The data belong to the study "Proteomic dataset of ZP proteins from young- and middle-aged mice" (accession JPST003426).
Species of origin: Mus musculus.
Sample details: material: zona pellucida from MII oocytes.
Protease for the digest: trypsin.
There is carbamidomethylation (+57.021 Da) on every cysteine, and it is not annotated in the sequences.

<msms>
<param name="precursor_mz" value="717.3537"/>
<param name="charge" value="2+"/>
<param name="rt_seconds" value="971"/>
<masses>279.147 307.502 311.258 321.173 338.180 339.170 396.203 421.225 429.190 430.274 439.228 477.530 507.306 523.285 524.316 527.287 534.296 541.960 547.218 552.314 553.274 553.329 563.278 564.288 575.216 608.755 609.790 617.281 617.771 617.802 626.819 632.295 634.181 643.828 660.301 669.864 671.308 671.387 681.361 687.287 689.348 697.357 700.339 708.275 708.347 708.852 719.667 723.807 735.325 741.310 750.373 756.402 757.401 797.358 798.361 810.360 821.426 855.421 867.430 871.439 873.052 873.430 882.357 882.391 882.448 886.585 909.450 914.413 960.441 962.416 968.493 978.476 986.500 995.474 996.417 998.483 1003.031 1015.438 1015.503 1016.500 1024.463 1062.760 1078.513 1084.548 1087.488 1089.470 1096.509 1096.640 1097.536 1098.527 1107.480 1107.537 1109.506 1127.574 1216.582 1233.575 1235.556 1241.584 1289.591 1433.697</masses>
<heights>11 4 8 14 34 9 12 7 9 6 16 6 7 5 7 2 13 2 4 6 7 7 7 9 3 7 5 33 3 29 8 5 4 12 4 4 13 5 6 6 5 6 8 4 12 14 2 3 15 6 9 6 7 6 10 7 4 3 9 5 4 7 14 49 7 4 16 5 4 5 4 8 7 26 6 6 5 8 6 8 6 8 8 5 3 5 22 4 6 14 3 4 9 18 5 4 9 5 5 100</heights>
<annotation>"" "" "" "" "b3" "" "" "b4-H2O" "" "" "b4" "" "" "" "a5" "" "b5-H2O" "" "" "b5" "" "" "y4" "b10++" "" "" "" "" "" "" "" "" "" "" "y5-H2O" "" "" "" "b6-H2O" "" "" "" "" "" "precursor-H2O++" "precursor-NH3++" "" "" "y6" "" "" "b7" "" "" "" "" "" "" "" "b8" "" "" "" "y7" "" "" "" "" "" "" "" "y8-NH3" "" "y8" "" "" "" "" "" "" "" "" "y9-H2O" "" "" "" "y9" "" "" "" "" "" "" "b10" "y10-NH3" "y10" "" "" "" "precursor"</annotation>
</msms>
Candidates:
1) SLHTLFGDE[Methyl]LCK (confidence 85%)
2) SLHTLFGD[Methyl]ELCK (confidence 5%)
Positional isomers that this scan does not fully resolve.
Mods: methylation on E9
Elemental formula: C63H100N16O20S
Theoretical neutral mass: 1432.7021 Da
Mass error: -6.4 ppm
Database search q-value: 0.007
Source protein: Albumin (ALB, P02769)
Species: Bos taurus
Observed mass: 1432.693 Da